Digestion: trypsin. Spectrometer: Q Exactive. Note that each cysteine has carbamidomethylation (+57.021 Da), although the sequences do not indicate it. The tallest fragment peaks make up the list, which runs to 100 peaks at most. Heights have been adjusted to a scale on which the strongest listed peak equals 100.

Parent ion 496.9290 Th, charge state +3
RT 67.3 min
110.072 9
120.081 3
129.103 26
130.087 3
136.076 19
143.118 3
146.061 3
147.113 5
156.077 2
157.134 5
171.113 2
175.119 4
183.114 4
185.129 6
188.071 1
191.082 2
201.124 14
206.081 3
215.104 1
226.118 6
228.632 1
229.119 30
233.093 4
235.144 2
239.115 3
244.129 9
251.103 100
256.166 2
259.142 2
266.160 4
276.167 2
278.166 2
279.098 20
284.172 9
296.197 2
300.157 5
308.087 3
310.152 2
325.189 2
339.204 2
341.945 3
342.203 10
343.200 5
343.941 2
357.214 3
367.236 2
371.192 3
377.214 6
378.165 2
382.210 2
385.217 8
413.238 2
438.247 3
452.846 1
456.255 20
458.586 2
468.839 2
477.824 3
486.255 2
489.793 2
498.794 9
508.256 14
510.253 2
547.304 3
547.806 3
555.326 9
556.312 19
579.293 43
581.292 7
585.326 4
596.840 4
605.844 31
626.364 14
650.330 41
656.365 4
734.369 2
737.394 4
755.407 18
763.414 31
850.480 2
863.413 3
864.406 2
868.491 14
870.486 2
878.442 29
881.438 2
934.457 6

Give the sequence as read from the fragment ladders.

A precursor at m/z 496.9290 with charge 3+ means a neutral mass of 1487.765 Da.

The y series is read from the C-terminus and starts from water plus a proton (19.018):
y1 147.113: +128.095 = K
y2 284.172: +137.059 = H
y3 385.217: +101.045 = T
y4 456.255: +71.038 = A
y5 555.326: +99.071 = V
y6 626.364: +71.038 = A
y7 755.407: +129.043 = E
y8 868.491: +113.084 = L/I
Interval from the last y ion to the full peptide (MH+): 620.28 = a stretch of undetermined residues

b-ion ladder, read starting at the N-terminus, from a single proton (1.007):
b2 279.098: +278.091 = a gap that could be D + Y, or F + M, or M + M(+15.99)
b3 378.165: +99.067 = V
b? 734.369: +356.204 = a stretch of undetermined residues
b? 863.413: +129.044 = E
b? 934.457: +71.044 = A

The complement of y 868.491 lies 243.12 from b 378.165: a gap that could be D + K, or R + S

So far the sequence reads <gap 278.091>V<gap 243.12>LEAVATHK, with masses in place of the unread parts. Leu and Ile weigh the same, so both are written L.

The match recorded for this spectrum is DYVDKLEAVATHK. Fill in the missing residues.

Gap 278.091 -> DY (278.090)
Gap 243.12 -> DK (243.122)
The peptide's calculated mass is 1487.762 Da.

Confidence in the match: 0.99
Assigned peaks:
110.07,Imm-H
129.10,y1-H2O
130.09,y1-NH3
136.08,Imm-Y
143.12,int. AV-CO
147.11,y1
171.11,int. AV
215.10,int. VD
228.63,y4²⁺
239.12,int. TH
244.13,int. DK
251.10,a2
266.16,y2-H2O
278.17,y5²⁺
279.10,b2
284.17,y2
300.16,int. EAV
310.15,int. ATH
343.20,int. VDK
357.21,int. DKL
371.19,int. EAVA
378.17,b3
385.22,y3
438.25,y4-H2O
456.26,y4
458.59,y12³⁺
486.26,int. DKLE
489.79,y9-H2O²⁺
498.79,y9²⁺
508.26,b9-H2O²⁺
547.30,y10-H2O²⁺
547.81,y10-H2O²⁺ isotope
555.33,y5
556.31,y10²⁺
596.84,y11-H2O²⁺
605.84,y11²⁺
626.36,y6
734.37,b6
737.39,y7-H2O
755.41,y7
850.48,y8-H2O
863.41,b7
868.49,y8
934.46,b8
Another precursor seems to contribute: IDLAAMTTR/2 at m/z 496.27, with y1 175.12, b2 229.12, y2 276.17, b3 342.20, y3 377.21, b4 413.24, y5 579.29, y6 650.33, y7 763.41, y8 878.44